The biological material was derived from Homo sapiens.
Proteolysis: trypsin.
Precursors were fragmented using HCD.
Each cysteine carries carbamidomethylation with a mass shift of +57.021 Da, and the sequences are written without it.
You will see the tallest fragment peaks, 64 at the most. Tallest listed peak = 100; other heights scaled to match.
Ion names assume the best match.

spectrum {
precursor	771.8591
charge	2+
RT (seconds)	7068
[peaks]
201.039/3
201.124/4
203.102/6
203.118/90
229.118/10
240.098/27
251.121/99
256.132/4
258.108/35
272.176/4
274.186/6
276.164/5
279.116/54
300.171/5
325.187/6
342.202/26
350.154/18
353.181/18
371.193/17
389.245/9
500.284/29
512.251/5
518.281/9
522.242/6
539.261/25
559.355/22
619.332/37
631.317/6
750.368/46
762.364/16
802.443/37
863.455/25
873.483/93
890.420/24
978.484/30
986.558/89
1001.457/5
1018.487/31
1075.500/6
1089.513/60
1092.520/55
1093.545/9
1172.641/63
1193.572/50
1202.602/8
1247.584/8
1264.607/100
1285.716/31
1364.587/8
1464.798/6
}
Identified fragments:
y3 +LQ(deam)K	389.245
y4 +E	518.281
y5 +T	619.332
y6 +M	750.368
y7 +L	863.455
y8 +D	978.484
y9 +N	1092.520
y10 +T	1193.572
y11 +A	1264.607
b2 +FM	279.116
b3 +A	350.154
y9-NH3	1075.500
y11-NH3	1247.584
a2	251.121
Potential peptides:
#1 FMATNDLMTELQ(deam)K (0.99)
Elemental formula: C66H107N15O23S2
Theoretical neutral mass: 1541.7106 Da
Bond coverage: 9 of 12
Source protein: Cullin-associated NEDD8-dissociated protein 1 (CAND1, Q86VP6)
Location: 24-36
Precursor neutral mass: 1541.704 Da